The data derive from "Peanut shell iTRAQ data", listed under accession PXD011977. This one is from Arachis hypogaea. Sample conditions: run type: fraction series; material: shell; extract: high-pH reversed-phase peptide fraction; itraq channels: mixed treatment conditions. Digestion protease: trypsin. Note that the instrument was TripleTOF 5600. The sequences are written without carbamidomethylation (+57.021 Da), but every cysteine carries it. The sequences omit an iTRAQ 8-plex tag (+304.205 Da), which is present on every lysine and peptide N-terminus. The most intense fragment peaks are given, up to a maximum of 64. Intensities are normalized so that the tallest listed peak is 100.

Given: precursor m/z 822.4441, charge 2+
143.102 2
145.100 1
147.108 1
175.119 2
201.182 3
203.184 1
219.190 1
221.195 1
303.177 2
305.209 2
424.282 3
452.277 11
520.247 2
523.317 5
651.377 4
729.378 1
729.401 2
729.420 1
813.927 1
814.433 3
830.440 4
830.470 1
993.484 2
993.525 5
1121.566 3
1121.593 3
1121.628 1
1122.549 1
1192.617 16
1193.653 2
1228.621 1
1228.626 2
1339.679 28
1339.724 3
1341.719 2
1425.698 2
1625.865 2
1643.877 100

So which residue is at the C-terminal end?
Arginine [R].

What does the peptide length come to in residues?
Length: 13 residues.

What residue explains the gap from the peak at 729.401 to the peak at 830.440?
Spacing 101.039 -> threonine (T), residue mass 101.048.

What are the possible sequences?
FAQYTGANAIAGR
Certainty: 0.99
Other possibilities: none

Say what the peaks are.
175.12 -> y1+, 303.18 -> y3+, 729.40 -> y8+, 830.44 -> y9+, 993.53 -> y10+, 1121.57 -> y11+, 1192.62 -> y12+, 452.28 -> b1+, 523.32 -> b2+, 651.38 -> b3+, 814.43 -> b4+, 1228.63 -> b9+, 1341.72 -> b10+, 424.28 -> a1+, 813.93 -> precursor-NH3++, 1643.88 -> precursor+